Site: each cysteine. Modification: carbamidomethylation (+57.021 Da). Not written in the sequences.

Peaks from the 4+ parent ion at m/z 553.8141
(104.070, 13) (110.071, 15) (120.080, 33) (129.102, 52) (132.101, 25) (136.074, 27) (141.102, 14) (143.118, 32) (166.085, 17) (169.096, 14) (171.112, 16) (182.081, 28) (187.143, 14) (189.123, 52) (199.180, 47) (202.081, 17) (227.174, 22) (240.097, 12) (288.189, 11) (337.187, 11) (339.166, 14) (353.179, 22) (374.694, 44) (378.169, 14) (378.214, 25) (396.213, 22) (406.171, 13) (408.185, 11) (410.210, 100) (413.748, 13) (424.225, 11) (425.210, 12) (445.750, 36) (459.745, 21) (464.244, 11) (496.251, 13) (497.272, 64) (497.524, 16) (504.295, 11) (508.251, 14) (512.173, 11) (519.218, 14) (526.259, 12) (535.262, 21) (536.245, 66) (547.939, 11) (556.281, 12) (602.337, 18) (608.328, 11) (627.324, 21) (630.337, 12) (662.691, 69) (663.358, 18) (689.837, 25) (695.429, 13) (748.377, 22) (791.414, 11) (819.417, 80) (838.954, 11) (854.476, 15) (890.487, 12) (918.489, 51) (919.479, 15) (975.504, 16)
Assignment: ALRYPM[Oxidation]AVGLNKGHKVTKNV - 0.75; else ALRYP[Oxidation]MAVGLNKGHKVTKNV - 0.05; else something unlisted - 0.20
Fragment ions, taking the likeliest candidate:
110.07	Imm-H
136.07	Imm-Y
374.69	b6++
410.21	b7++
459.75	b8++
504.30	b4
748.38	b6
819.42	b7
890.49	a8
918.49	b8
975.50	b9

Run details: Sample organism: Homo sapiens. Sample details: material: sperm; extract: acid-extracted protamines, gel bands of protamine 1 and 2. Proteins were proteolysed with chymotrypsin. Which instrument? Orbitrap Fusion Lumos.